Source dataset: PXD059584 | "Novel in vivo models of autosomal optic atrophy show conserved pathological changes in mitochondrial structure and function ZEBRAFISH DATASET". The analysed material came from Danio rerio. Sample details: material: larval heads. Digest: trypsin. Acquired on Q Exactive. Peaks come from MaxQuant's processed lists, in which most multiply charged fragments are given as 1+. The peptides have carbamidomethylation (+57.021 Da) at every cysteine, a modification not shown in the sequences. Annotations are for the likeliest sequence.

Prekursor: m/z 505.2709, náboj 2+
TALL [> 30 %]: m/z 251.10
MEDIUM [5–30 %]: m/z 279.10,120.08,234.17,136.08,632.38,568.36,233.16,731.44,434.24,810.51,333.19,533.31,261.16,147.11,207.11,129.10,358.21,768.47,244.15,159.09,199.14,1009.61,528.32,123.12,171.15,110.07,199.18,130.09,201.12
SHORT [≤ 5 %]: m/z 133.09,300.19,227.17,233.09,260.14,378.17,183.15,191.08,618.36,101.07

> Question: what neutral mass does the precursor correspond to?
With 1.00728 as the proton mass, (m/z − 1.00728) × 2 = 1008.527 Da.

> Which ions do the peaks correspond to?
129.10 is y1-H2O, 130.09 is y1-NH3, 136.08 is immonium Y, 147.11 is y1, 159.09 is immonium W, 171.15 is internal VV-CO, 199.14 is internal VV, 201.12 is internal VT, 251.10 is a2, 279.10 is b2, 300.19 is internal VVT, 333.19 is y2, 378.17 is b3, 434.24 is y3, 533.31 is y4, 632.38 is y5, 731.44 is y6

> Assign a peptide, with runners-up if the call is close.
DYVVVTWK (99%)

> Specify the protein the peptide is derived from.
Myomesin 1A (skelemin) (myom1a, A0A8M1NUG4), residues 404 to 411.

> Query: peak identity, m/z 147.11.
Peak m/z 147.11 -> y1: the last residue (K), charge 1+.

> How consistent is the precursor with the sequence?
Expected m/z 505.2713; deviation -0.8 ppm.

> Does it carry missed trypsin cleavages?
None were missed.